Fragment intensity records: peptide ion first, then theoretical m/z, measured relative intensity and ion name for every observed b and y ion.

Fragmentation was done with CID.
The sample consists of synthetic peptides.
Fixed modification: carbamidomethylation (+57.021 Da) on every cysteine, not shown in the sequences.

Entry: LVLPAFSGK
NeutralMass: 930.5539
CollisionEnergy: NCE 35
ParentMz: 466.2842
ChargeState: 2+
mz: [213.160, 303.666, 326.244, 360.208, 606.325, 719.409, 818.477]
abundance: [52, 2, 31, 28, 76, 100, 2]
ann: ["b2+", "y6++", "b3+", "y7++", "y6+", "y7+", "y8+"]

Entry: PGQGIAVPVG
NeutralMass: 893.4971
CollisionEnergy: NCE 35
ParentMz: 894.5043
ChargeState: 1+
mz: [283.140, 340.162, 453.246, 524.283, 623.351, 720.404, 819.472]
abundance: [6, 3, 13, 18, 100, 3, 15]
ann: ["b3+", "b4+", "b5+", "b6+", "b7+", "b8+", "b9+"]

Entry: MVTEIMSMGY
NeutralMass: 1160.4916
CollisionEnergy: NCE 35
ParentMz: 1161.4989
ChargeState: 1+
mz: [332.164, 457.175, 461.206, 574.291, 588.216, 701.300, 705.331, 792.363, 830.342, 923.404, 931.390, 980.425, 1030.458]
abundance: [2, 6, 8, 23, 15, 8, 35, 56, 12, 100, 6, 81, 4]
ann: ["b3+", "y4+", "b4+", "b5+", "y5+", "y6+", "b6+", "b7+", "y7+", "b8+", "y8+", "b9+", "y9+"]

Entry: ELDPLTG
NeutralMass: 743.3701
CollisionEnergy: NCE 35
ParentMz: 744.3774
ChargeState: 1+
mz: [387.224, 455.214, 502.251, 568.298, 669.345]
abundance: [60, 1, 16, 39, 100]
ann: ["y4+", "b4+", "y5+", "b5+", "b6+"]